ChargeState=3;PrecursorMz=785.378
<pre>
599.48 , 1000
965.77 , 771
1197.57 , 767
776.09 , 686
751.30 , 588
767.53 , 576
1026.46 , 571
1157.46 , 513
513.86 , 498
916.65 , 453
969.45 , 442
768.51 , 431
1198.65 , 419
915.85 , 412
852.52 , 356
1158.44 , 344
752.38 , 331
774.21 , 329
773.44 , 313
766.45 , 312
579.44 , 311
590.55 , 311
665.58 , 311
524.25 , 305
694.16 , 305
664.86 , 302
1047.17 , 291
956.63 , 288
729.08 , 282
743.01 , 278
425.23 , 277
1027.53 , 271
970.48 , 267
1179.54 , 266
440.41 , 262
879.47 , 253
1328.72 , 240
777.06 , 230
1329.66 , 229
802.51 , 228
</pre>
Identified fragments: 425.23 [y3 +YDK] | 524.25 [y4 +V] | 751.30 [y7 +GGI] | 1197.57 [y11] | 599.48 [y11^2] | 1328.72 [y12 +M] | 664.86 [y12^2] | 766.45 [b7] | 879.47 [b8 +L] | 440.41 [b8^2] | 1026.46 [b9 +M(ox)] | 513.86 [b9^2] | 1157.46 [b10 +M] | 579.44 [b10^2] | 802.51 [b14^2] | 915.85 [b17^2 +GGI] | 965.77 [b18^2 +V] | 1047.17 [b19^2 +Y] | 1179.54 [y11-H2O] | 743.01 [b13-H2O^2] | 956.63 [b18-H2O^2] | 752.38 [y7 isotope] | 1027.53 [b9 isotope] | 1158.44 [b10 isotope] | 1198.65 [y11 isotope] | 1329.66 [y12 isotope]
Likeliest peptide: HAIDQSNLM(ox)MPTFTGGIVYDK - almost certain, 99%
Chemical formula: C103H160N26O33S2 | Matched intensity: 66% | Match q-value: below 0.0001 | Observed mass: 2353.112 Da

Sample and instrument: The study's record names Bathymodiolus thermophilus and Bathymodiolus azoricus. The enzyme used for digestion was trypsin. Fragment tolerance: 0.5 m/z.